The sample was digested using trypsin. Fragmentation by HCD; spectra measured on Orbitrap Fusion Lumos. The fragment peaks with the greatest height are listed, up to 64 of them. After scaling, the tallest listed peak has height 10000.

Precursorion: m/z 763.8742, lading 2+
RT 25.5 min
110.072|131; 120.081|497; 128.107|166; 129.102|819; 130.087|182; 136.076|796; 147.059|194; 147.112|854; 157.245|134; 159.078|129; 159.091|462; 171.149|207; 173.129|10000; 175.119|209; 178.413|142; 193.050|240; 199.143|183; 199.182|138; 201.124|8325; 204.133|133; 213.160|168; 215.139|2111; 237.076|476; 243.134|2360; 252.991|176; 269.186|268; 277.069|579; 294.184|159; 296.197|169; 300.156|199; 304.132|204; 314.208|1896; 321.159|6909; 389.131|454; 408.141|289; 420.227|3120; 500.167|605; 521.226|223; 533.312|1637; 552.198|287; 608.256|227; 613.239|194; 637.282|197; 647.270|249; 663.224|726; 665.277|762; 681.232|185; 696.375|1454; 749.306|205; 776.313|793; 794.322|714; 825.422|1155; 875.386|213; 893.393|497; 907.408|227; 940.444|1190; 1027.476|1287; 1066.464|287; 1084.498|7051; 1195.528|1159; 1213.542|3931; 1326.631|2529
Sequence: SILEGSDEYLVC(pam)K [strong]
Mods: propionamide on C12
Calculated mass: 1525.7334 Da
Mass error: +0.3 ppm
Matched intensity: 85%
Measured neutral mass: 1525.734 Da
Interpreted peaks: 147.112 -> y1, 321.159 -> y2, 420.227 -> y3, 533.312 -> y4, 696.375 -> y5, 825.422 -> y6, 940.444 -> y7, 1027.476 -> y8, 1084.498 -> y9, 1213.542 -> y10, 1326.631 -> y11, 201.124 -> b2, 314.208 -> b3, 129.102 -> y1-H2O, 130.087 -> y1-NH3, 304.132 -> y2-NH3, 1195.528 -> y10-H2O, 296.197 -> b3-H2O, 173.129 -> a2, 213.160 -> internal LV, 215.139 -> internal LE-CO, 243.134 -> internal LE, 300.156 -> internal LEG, 389.131 -> internal EGSD, 408.141 -> internal DEY, 521.226 -> internal DEYL, 136.076 -> imm Y